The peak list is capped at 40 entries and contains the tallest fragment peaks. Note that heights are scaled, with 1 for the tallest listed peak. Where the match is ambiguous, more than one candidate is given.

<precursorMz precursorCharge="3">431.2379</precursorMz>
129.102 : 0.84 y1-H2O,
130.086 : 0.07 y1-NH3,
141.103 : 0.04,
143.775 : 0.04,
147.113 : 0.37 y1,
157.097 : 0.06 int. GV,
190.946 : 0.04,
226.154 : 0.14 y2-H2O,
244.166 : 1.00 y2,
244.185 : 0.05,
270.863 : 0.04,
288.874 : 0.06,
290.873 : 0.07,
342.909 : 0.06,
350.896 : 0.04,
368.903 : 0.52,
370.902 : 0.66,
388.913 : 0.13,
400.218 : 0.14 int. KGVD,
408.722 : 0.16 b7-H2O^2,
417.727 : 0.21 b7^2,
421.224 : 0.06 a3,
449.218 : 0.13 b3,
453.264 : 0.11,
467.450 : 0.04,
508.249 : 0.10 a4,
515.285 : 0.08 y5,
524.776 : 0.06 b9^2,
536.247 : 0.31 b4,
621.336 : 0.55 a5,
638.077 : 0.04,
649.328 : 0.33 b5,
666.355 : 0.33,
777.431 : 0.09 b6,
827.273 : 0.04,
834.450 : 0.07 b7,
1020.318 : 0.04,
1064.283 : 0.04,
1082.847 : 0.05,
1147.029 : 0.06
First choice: RYESLKGVDPK [confident]
Molecular formula: C57H94N16O18
Theoretical neutral mass: 1290.6932 Da
Matched intensity: 65%
Backbone bonds with an ion: 7 of 10
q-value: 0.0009
Species: Homo sapiens

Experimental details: Taxon: Homo sapiens. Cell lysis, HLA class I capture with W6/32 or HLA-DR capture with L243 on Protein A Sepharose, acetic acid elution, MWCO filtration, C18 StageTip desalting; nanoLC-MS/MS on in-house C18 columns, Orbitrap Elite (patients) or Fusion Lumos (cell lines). Recorded for this sample: material: peripheral blood mononuclear cells; clinical group: acute myeloid leukemia; extract: HLA-bound peptides (immunoprecipitation). No protease was used to prepare these peptides. Fragmentation by HCD.